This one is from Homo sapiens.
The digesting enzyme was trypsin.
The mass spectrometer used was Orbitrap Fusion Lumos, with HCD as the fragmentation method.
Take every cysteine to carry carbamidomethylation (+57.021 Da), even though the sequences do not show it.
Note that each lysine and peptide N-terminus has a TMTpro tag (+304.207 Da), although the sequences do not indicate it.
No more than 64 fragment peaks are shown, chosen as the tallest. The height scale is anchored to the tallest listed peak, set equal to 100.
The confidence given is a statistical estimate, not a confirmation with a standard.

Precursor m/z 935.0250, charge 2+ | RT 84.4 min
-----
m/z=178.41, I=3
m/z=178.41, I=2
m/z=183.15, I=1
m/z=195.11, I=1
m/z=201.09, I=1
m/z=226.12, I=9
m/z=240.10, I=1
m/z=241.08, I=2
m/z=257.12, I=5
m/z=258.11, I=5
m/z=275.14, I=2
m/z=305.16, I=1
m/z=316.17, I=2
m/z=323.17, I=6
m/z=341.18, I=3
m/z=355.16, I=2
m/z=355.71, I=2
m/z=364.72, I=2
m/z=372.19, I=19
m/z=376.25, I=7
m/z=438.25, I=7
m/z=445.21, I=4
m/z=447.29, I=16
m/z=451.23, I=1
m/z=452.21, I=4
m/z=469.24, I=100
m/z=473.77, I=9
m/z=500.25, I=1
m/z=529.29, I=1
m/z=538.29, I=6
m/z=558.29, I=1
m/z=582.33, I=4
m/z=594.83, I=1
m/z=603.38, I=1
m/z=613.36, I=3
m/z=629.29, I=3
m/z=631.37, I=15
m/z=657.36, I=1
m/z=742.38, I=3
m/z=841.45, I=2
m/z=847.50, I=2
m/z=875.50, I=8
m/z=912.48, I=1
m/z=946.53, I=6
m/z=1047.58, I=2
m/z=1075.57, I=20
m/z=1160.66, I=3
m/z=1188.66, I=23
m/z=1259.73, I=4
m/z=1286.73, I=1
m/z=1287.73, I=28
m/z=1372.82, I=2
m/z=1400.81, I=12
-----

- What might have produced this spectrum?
  AAPSPFAELVLPPQQ
Estimated probability: 99%
Not ruled out: none found

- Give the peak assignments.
  469.24 y4 | 1287.73 b10 | 1188.66 b9 | 1075.57 b8 | 372.19 y3 | 447.29 b2 | 631.37 b4 | 1400.81 b11 | 226.12 internal PQ | 875.50 b6 | 376.25 b1 | 946.53 b7 | 323.17 internal PPQ | 257.12 y2-H2O | 258.11 y2-NH3 | 582.33 y5 | 445.21 internal PFAE | 1259.73 a10 | 452.21 y4-NH3 | 1160.66 a9 | 629.29 internal PSPFAE | 613.36 b4-H2O | 355.16 y3-NH3 | 275.14 y2 | 1047.58 a8 | 1372.82 a11 | 847.50 a6 | 316.17 internal PFA | 558.29 internal PFAEL | 195.11 internal PP | 657.36 internal PFAELV | 201.09 internal AE | 500.25 internal PSPFA | 451.23 y4-H2O | 603.38 a4

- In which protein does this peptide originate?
  Thymidine phosphorylase (TYMP, P19971), residues 468 to 482.

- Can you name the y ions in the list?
  y2, y3, y4 and y5.